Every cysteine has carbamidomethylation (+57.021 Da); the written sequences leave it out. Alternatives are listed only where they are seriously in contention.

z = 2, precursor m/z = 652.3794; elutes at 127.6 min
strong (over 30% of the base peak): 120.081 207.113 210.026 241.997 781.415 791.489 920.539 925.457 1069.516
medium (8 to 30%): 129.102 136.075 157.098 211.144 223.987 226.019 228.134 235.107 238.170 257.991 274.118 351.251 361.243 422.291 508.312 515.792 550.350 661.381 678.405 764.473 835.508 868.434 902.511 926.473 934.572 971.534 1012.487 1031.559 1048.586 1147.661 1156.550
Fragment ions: 238.170 y2; 351.251 y3; 422.291 y4; 550.350 y5; 678.405 y6; 791.489 y7; 920.539 y8; 1048.586 y9; 1147.661 y10; 157.098 b2; 661.381 y6-NH3; 902.511 y8-H2O; 1031.559 y9-NH3; 515.792 y9-H2O²⁺; 129.102 a2
Interpretation: GVVQELQQAISK(+4) (99%)
Explained intensity: 32%; Cleavages seen: 9 of 11; From protein: Elongation factor 1-delta (EEF1D, P29692); Measured neutral mass: 1302.744 Da

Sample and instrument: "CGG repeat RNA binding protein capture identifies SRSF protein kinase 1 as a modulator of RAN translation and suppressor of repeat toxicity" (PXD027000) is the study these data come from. Sample origin: Homo sapiens. Cleaved with trypsin. The instrument was Orbitrap Fusion, and the fragmentation method was HCD.